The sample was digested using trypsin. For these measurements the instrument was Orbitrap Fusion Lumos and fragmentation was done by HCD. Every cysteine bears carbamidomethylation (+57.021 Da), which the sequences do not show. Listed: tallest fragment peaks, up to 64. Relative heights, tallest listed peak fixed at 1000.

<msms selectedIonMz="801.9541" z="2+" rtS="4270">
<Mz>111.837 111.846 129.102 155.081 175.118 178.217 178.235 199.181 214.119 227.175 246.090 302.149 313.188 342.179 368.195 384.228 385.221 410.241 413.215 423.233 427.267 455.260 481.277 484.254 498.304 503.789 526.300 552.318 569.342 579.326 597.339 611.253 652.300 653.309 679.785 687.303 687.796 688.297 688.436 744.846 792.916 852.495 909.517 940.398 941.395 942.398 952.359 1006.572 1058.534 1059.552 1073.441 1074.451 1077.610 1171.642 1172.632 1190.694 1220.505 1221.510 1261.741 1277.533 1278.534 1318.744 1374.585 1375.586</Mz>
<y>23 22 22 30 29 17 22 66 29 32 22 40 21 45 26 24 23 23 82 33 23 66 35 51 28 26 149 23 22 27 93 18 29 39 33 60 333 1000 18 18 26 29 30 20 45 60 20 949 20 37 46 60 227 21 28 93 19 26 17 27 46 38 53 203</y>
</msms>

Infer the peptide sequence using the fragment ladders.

The precursor is at m/z 801.9541, its charge is 2+, and its neutral mass is 1601.894 Da.

Start at 19.018 (water plus a proton) and follow the y series from the C-terminus:
y1 175.118: +156.100 = R
y? 852.495: +677.377 = a gap, left open
y? 909.517: +57.022 = G
y? 1006.572: +97.055 = P
y? 1077.610: +71.038 = A
y? 1190.694: +113.084 = L/I
y? 1261.741: +71.047 = A
y? 1318.744: +57.003 = G
Going from the last y ion to the whole peptide (MH+): 284.16 = possibly Q + R (order not shown)

In the b series, reading runs from the N-terminus and begins at a proton (1.007):
b? 214.119: +213.112 = possibly G + R, or N + V (order not shown)
b? 342.179: +128.060 = possibly Q, or A + G (order not shown)
b? 413.215: +71.036 = A
b? 526.300: +113.085 = L/I
b? 597.339: +71.039 = A

Joining the ladders at b 214.119 and y 1318.744: 71.05 = A

Reading, N- to C-terminus: [213.112]AGALAPG[677.377]R (unresolved stretches are given as masses). L stands for leucine or isoleucine, which have the same mass.

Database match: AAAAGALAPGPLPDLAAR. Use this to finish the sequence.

AAA weighs 213.111, for the gap of 213.112.
PLPDLAA weighs 677.375, for the gap of 677.377.
The whole peptide comes to 1601.889 Da, against 1601.894 measured.

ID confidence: 0.99
Annotated peaks: 175.118: y1; 852.495: y8; 909.517: y9; 455.260: y9 2+; 1006.572: y10; 503.789: y10 2+; 1077.610: y11; 1190.694: y12; 1261.741: y13; 1318.744: y14; 214.119: b3; 342.179: b5; 413.215: b6; 526.300: b7; 597.339: b8; 579.326: b8-H2O; 385.221: a6; 498.304: a7; 569.342: a8; 313.188: int AGAL